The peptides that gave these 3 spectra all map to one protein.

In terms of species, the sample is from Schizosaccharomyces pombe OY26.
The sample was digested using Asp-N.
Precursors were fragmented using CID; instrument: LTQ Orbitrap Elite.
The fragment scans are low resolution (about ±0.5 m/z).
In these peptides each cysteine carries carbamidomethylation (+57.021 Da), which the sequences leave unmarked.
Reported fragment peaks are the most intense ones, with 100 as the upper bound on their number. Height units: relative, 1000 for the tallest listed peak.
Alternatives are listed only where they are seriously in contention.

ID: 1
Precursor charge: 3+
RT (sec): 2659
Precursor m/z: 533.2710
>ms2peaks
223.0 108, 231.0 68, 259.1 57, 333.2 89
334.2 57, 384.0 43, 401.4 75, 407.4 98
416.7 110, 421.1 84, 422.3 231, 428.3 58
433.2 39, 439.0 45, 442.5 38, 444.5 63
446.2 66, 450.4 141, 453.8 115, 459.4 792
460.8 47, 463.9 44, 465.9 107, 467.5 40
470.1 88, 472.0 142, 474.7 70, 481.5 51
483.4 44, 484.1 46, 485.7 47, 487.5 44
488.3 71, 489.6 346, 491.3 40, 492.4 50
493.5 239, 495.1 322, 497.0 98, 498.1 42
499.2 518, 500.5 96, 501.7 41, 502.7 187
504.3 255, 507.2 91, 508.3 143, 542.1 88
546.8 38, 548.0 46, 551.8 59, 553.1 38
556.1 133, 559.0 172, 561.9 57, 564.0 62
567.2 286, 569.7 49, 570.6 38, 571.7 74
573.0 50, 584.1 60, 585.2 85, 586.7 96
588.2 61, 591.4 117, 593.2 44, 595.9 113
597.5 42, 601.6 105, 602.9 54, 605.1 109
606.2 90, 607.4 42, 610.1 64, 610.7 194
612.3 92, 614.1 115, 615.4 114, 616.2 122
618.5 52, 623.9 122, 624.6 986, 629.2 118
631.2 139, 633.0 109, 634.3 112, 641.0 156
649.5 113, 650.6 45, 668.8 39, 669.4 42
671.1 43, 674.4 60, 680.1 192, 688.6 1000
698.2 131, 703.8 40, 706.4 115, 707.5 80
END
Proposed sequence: DANAKRGFHIHQFG
Estimated confidence: confident
Fragment matches:
* 688.6 = b12 2+
* 624.6 = b11 2+
* 459.4 = b12 3+
* 499.2 = b9 2+
* 495.1 = y13 3+
* 472.0 = y8 2+
* 614.1 = y10 2+
* 706.4 = y12 2+
* 649.5 = y11 2+
* 223.0 = y2
* 488.3 = y4

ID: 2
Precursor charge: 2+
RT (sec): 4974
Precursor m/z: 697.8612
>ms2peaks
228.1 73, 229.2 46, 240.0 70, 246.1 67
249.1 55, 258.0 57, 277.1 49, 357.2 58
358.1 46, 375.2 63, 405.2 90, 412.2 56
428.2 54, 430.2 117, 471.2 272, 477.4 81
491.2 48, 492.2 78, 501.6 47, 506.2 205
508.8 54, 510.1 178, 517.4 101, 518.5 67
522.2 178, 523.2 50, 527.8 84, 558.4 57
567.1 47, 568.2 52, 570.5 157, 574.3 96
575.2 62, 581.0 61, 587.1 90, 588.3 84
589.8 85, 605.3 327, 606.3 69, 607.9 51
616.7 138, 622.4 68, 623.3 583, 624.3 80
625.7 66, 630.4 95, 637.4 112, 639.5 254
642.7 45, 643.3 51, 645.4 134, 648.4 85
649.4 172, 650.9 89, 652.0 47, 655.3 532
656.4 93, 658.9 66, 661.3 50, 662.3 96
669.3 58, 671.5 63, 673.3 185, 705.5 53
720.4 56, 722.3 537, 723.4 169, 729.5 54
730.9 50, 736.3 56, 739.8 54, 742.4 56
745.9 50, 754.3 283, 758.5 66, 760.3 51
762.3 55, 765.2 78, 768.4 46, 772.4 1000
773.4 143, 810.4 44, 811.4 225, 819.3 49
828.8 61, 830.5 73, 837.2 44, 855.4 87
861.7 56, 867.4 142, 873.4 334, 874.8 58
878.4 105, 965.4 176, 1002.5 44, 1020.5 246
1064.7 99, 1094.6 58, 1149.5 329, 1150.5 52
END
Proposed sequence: DSKVSGVVTFEQV
Estimated confidence: confident
Fragment matches:
* 772.4 = b8
* 623.3 = y5
* 722.3 = y6
* 655.3 = b7-H2O
* 873.4 = b9
* 1149.5 = b11
* 605.3 = y5-H2O
* 754.3 = b8-H2O
* 639.5 = b12 2+
* 1020.5 = b10
* 673.3 = b7
* 522.2 = y4
* 965.4 = y9
* 723.4 = y6 isotope
* 773.4 = b8 isotope
* 430.2 = b4
* 878.4 = y8
* 574.3 = b6
* 656.4 = b7-H2O isotope
* 855.4 = b9-H2O
* 624.3 = y5 isotope
* 228.1 = y2-H2O
* 246.1 = y2
* 375.2 = y3
* 357.2 = y3-H2O
* 412.2 = b4-H2O
* 1150.5 = b11 isotope
* 523.2 = y4 isotope
* 1002.5 = b10-H2O

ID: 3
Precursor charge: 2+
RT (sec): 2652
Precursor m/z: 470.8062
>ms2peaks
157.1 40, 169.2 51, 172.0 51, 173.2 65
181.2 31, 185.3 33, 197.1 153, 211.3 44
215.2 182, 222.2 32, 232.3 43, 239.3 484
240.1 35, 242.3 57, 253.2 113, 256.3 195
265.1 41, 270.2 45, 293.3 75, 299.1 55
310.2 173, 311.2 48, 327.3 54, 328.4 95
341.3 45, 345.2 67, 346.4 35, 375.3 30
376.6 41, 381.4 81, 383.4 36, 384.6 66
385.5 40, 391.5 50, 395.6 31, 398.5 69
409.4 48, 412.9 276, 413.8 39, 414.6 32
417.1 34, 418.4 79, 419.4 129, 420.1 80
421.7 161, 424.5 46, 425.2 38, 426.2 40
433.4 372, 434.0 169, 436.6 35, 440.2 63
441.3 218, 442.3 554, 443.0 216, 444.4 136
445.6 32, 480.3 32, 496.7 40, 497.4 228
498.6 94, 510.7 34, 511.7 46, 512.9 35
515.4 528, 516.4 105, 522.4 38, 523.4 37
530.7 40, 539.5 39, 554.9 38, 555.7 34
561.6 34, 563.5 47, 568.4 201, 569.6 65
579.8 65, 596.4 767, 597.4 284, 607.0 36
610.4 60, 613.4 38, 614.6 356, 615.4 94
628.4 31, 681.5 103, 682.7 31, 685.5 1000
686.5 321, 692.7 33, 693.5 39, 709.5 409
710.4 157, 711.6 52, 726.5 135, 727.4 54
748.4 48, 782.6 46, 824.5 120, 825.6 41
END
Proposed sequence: VRAVAVLRG
Estimated confidence: confident
Fragment matches:
* 685.5 = y7
* 596.4 = b6
* 515.4 = y5
* 239.3 = b2-NH3
* 709.5 = b7
* 433.4 = b8 2+
* 614.6 = y6
* 686.5 = y7 isotope
* 497.4 = b5
* 568.4 = a6
* 256.3 = b2
* 215.2 = y2-NH3
* 310.2 = b3-NH3
* 710.4 = b7 isotope
* 444.4 = y4
* 824.5 = y8-NH3
* 516.4 = y5 isotope
* 681.5 = a7
* 615.4 = y6 isotope
* 498.6 = b5 isotope
* 345.2 = y3
* 825.6 = y8-NH3 isotope
* 445.6 = y4 isotope
* 480.3 = b5-NH3

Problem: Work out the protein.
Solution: Superoxide dismutase [Cu-Zn] (sod1, P28758).

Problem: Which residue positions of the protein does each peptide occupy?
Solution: VRAVAVLRG (2-10), DSKVSGVVTFEQV (11-23), DANAKRGFHIHQFG (39-52).

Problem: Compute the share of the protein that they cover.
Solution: Sequence coverage: 36/154 residues, 23%.